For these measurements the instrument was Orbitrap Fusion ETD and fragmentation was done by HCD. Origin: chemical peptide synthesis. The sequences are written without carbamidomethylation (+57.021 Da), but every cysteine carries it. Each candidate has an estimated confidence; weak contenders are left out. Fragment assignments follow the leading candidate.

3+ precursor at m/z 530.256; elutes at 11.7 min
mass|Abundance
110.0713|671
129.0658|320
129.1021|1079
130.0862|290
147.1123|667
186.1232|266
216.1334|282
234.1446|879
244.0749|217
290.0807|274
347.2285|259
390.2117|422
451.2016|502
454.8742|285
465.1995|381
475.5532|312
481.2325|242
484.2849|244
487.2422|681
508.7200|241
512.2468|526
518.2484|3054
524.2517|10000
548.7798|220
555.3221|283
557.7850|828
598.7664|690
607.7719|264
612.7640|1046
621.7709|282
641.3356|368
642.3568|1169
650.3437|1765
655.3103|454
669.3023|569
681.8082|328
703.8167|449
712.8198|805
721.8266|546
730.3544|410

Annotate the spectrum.
524.25 (precursor-H2O³⁺) | 650.34 (y_12²⁺) | 642.36 (y_6) | 129.10 (y_1-H2O) | 612.76 (b_11-H2O²⁺) | 234.14 (y_2) | 557.79 (y_10²⁺) | 712.82 (b_13-H2O²⁺) | 487.24 (y_13³⁺) | 110.07 (immonium H) | 147.11 (y_1) | 669.30 (b_12-H2O²⁺) | 721.83 (b_13²⁺) | 390.21 (y_7²⁺) | 730.35 (y_13²⁺) | 465.20 (b_8-H2O²⁺) | 641.34 (y_12-H2O²⁺) | 130.09 (y_1-NH3) | 555.32 (y_5) | 216.13 (y_2-H2O) | 621.77 (b_11²⁺) | 290.08 (b_2) | 186.12 (internal GK) | 347.23 (y_3) | 484.28 (y_4) | 508.72 (b_9-H2O²⁺) | 548.78 (y_10-H2O²⁺)

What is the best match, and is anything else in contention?
#1 ECGKTFSHSAHLSK, probability 0.99